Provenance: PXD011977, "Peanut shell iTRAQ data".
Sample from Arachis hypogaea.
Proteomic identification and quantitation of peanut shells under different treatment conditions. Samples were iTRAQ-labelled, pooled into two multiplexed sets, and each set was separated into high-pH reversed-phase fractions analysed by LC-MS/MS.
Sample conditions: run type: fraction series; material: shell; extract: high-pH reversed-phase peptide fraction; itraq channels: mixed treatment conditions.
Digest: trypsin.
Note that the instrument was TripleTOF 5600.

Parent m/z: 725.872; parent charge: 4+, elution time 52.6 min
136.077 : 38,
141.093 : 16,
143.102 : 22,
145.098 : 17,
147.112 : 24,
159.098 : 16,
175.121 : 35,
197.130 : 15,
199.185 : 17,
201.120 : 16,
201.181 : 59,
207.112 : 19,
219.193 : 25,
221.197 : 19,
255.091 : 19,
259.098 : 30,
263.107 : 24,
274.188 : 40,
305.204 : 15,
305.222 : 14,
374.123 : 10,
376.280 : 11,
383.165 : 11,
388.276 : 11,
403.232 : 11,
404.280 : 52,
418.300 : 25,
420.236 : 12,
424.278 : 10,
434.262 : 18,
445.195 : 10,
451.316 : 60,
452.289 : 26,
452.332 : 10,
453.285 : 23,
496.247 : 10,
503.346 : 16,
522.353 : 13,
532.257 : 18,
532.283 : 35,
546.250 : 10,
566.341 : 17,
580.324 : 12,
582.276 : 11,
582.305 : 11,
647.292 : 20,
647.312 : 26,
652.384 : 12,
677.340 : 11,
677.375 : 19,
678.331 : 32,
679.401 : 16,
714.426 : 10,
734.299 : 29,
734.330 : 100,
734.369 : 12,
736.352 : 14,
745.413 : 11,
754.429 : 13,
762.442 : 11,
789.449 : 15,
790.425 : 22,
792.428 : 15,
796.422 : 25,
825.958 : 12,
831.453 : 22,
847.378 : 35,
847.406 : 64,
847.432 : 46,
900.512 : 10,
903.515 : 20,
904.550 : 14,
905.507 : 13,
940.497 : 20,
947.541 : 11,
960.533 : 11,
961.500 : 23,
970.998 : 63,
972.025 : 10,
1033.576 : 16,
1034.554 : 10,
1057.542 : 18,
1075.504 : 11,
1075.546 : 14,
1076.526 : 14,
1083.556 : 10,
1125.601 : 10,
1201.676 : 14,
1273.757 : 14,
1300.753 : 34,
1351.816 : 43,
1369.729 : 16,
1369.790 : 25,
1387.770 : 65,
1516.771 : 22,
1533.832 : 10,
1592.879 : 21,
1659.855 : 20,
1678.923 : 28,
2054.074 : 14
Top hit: [iTRAQ8plex]-VVGALRDEGVSFGSFDILSDEEVR - high
PTMs: an iTRAQ 8-plex tag on the N-terminus; Molecular formula: C120[13C]7H202N33[15N]O43; Bond coverage: 15 of 23; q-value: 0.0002; From protein: Thioredoxin domain-containing protein (Ahy_A03g011579, A0A445DR51); Location: 425-448; Species: Arachis hypogaea; Neutral mass: 2899.459 Da; Residues the ladder does not order: G3-G9, F12-S14
Assignments: 175.12: y1 | 274.19: y2 | 376.28: a1 | 403.23: y3 | 404.28: b1 | 445.20: LSDE internal | 503.35: b2 | 532.28: y4 | 647.29: y5 | 734.33: y6 | 831.45: b14-NH3++ | 847.41: y7 | 971.00: b16++ | 1075.55: y9 | 1201.68: b9 | 1300.75: b10 | 1369.79: b11-H2O | 1387.77: b11 | 1678.92: b14 | 2054.07: b17